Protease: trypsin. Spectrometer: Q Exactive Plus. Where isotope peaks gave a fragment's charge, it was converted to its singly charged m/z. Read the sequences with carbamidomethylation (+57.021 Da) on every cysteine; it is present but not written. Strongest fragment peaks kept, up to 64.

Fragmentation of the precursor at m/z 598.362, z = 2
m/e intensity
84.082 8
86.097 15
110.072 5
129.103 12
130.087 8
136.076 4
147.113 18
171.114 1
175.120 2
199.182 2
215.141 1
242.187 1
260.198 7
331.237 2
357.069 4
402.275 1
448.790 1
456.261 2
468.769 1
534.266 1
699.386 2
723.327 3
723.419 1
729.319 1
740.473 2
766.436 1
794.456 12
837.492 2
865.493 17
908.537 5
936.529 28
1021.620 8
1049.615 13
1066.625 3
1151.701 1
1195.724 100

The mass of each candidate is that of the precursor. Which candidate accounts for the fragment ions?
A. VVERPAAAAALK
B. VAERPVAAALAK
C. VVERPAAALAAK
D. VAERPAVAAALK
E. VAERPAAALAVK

Answer: D

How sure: confident
Peak identities: {"immonium K-NH3": 84.082, "immonium L/I": 86.097, "y1-H2O": 129.103, "y1-NH3": 130.087, "y1": 147.113, "b2": 171.114, "y2-H2O": 242.187, "y2": 260.198, "y3": 331.237, "y4": 402.275, "y9²⁺": 448.790, "b4": 456.261, "b10²⁺": 468.769, "b7": 723.419, "y8": 740.473, "b8": 794.456, "b9": 865.493, "a10": 908.537, "b10": 936.529, "a11": 1021.620, "b11": 1049.615, "prec": 1195.724}